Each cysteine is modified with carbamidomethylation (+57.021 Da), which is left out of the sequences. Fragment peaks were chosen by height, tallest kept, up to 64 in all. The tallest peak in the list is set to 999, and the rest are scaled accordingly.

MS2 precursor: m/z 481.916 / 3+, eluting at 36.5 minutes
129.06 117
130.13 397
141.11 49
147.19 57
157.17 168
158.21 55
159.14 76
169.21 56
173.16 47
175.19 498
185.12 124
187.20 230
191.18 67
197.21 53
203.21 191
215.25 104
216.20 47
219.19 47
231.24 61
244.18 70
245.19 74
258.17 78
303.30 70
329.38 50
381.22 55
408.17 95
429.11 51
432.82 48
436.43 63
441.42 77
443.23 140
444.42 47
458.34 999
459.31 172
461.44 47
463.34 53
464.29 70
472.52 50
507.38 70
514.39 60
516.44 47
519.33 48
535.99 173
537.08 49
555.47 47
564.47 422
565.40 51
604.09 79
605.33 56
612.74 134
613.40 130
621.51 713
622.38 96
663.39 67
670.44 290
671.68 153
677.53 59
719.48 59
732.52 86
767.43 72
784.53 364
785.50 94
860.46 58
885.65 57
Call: TTNGPFRPDPVSR
Estimated confidence: confident
Also possible: nothing close
Chemical formula: C62H98N20O20; Bond coverage: 7 of 12; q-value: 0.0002; Protein match: Nitroreductase domain-containing protein (DR_1271, Q9RUW0); Protein's organism: Deinococcus radiodurans; Order not fixed by the main ion series: P5-R7, P10-S12
Fragment annotation: y1-H2O = 157.17; y1 = 175.19; b2-H2O = 185.12; b2 = 203.21; y2-H2O = 244.18; y2-NH3 = 245.19; b8++ = 436.43; a5 = 443.23; y4 = 458.34; y4 iso1 = 459.31; y9++ = 535.99; y10++ = 564.47; y11++ = 621.51; y6 = 670.44

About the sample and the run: The biological material was derived from Deinococcus radiodurans R1 = ATCC 13939 = DSM 20539. The study searches for proteins in Deinococcus radiodurans that preferentially bind RNA carrying the oxidative lesion 8-oxoG. Whole-cell lysates were pulled down with biotinylated RNA oligonucleotides carrying 8-oxoG or unmodified guanine, and the bound proteins were identified by LC-MS/MS and compared between the two baits. Sample conditions: strain: R1 (ATCC 13939); material: whole-cell lysate; genotype: wild type; treatment: 8-oxoG-modified RNA bait; medium: TGY; time: harvested at OD600 0.8; extract: RNA affinity pull-down eluate. Protein cleavage by trypsin. Precursor fragmentation: HCD. Fragment tolerance: 0.5 m/z.